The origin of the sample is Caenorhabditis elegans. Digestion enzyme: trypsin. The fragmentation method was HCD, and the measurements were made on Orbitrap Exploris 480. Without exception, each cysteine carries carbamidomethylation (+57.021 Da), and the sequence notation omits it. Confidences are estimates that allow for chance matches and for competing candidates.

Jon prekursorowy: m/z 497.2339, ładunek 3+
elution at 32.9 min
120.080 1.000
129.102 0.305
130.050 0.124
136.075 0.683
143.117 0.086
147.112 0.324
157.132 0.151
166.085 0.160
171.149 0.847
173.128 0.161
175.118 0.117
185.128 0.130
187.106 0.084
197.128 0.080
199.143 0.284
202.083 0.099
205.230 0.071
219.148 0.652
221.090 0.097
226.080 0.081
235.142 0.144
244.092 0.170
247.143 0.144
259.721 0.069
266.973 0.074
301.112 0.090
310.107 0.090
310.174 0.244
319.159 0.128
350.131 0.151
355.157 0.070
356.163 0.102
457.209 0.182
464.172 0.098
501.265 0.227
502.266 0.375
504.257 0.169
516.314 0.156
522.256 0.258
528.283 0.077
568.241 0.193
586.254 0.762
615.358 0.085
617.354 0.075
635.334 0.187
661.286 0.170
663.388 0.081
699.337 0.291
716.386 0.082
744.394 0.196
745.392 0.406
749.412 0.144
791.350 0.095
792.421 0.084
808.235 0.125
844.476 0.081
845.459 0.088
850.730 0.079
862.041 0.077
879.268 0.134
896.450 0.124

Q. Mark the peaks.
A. {"a2": 171.149, "y4": 586.254, "imm(Y)": 136.075, "y1": 147.112, "y1-18": 129.102, "y5": 699.337, "b2": 199.143, "y4-64": 522.256, "y2": 310.174, "y4-18": 568.241, "y5-64": 635.334, "y3": 457.209, "internal-YGE": 350.131, "b7": 791.350, "internal-GEN": 301.112}

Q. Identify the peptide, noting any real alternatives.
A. VVYGENEIEM[+15.9949]YK, probability 0.99

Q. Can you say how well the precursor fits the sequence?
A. m/z calculated: 497.2342. Resulting error: -0.5 ppm.

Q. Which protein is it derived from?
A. Vitellogenin-6 (vit-6, P18948), residues 1399 to 1410.

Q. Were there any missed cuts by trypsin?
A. Zero missed sites.